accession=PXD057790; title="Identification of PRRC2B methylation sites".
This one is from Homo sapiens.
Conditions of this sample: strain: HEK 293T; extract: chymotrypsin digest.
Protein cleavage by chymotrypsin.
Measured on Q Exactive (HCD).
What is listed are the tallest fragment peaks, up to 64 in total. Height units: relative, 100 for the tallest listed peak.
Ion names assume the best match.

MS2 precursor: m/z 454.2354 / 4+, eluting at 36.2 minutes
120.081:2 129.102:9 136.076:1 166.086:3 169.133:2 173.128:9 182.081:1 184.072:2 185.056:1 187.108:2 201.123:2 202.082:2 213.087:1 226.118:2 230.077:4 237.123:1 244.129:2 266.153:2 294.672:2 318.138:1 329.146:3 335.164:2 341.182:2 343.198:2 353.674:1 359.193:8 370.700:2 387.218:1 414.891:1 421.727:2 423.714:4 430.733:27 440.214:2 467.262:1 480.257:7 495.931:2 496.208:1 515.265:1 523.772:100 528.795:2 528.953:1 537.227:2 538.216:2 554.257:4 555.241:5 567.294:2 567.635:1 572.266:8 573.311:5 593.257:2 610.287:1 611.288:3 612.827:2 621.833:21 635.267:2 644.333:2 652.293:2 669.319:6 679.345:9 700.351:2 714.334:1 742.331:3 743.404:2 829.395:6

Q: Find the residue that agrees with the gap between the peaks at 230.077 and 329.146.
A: Gap: 99.069 | Match: valine (V) | Residue mass: 99.068

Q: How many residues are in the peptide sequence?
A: 15 residues in total.

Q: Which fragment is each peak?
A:
294.67,y4++
359.19,y5++
423.71,y6++
480.26,y7++
523.77,y8++
573.31,y9++
621.83,y10++
414.89,y10+++
679.35,y11++
495.93,y12+++
528.95,y13+++
567.29,y14+++
230.08,b2
329.15,b3
572.27,b5
669.32,b6
335.16,b6++
700.35,y5-NH3
829.40,y6-NH3
612.83,y10-H2O++
440.21,b4-NH3
554.26,b5-H2O
555.24,b5-NH3
652.29,b6-NH3
202.08,a2
173.13,internal SI-CO
187.11,internal VS
201.12,internal SI
213.09,internal DP
244.13,internal KD
341.18,internal KDP
343.20,internal DVK

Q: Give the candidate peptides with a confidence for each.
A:
  NDVKDPVSIEERARW | 99%

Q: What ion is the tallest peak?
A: For m/z 523.772, the assignment is y8++: the last 8 residues (SIEERARW), charge 2+.

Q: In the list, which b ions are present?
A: b2, b3, b5 and b6.